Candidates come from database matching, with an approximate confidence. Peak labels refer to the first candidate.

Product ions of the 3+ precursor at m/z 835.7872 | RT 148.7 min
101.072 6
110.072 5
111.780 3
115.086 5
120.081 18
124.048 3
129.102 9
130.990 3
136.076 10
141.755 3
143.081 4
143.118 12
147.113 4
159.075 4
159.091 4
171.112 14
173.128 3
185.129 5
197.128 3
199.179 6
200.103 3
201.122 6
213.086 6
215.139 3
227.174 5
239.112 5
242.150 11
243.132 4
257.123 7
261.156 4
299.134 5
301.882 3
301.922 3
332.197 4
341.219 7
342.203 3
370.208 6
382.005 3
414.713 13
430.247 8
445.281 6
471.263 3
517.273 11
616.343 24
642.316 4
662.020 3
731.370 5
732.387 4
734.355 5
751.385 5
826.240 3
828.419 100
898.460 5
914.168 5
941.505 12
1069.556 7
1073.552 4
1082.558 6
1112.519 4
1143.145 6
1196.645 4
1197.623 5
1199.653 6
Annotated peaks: y4 430.247 | y5 +S 517.273 | y6 +V 616.343 | y7 +D 731.370 | y8 +P 828.419 | y8²⁺ 414.713 | y9 +I 941.505 | y9²⁺ 471.263 | y10 +Q 1069.556 | y11 +Q 1197.623 | b2 +AA 143.081 | b3 +N 257.123 | b7 751.385 | b8 +F 898.460 | b10 +IA 1082.558 | b3-H2O 239.112 | b7-NH3 734.355 | a2 115.086 | int TG 159.075 | int IA 185.129 | int LL-CO 199.179 | int PD 213.086 | int LL 227.174 | int LQ 242.150 | int FIA 332.197 | int LQQ 370.208 | int LFIA 445.281 | imm. Q 101.072 | imm. F 120.081
Best match: AANSFFLFIALLQQIPDVSPTGR
Confidence: 99%
PTMs: none
Elemental formula: C117H181N29O32
Precursor mass error: -1.2 ppm
Bonds covered: 13 of 22
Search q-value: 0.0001

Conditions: The sample was taken from Mus musculus. The digesting enzyme was trypsin.